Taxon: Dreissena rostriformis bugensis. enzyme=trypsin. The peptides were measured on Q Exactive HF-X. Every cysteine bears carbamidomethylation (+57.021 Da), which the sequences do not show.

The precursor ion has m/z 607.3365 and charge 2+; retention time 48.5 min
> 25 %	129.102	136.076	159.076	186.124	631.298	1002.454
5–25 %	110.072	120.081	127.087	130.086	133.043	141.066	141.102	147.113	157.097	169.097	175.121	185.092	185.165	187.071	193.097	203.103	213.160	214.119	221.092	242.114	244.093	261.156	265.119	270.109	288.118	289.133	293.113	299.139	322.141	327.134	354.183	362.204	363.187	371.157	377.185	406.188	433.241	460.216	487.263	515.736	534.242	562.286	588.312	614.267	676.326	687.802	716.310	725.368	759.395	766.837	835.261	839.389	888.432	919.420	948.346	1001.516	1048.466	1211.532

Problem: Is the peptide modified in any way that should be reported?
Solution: No, none to report.

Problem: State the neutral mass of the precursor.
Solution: (m/z − 1.00728) × 2 = 1212.658 Da.

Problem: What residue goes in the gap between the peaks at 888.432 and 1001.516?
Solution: The gap is 113.084, which matches leucine or isoleucine (L/I), residue mass 113.084.

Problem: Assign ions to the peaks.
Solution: y1 at 175.121, y4 at 487.263, y5 at 588.312, y6 at 725.368, y6^2+ at 363.187, y7 at 888.432, y8 at 1001.516, b2 at 213.160, y6-H2O^2+ at 354.183, a2 at 185.165, immonium H at 110.072, immonium Y at 136.076

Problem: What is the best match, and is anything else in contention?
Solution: VILYHTPNTR
How sure: almost certain, 99%
Apparently also in the isolation window: DATTGYYECKPQCAR (3+, m/z 607.26): b2 at 187.071, b3 at 288.118, y3 at 406.188, y4 at 534.242, y5 at 631.298, y6 at 759.395, y7 at 919.420, y8 at 1048.466, y9 at 1211.532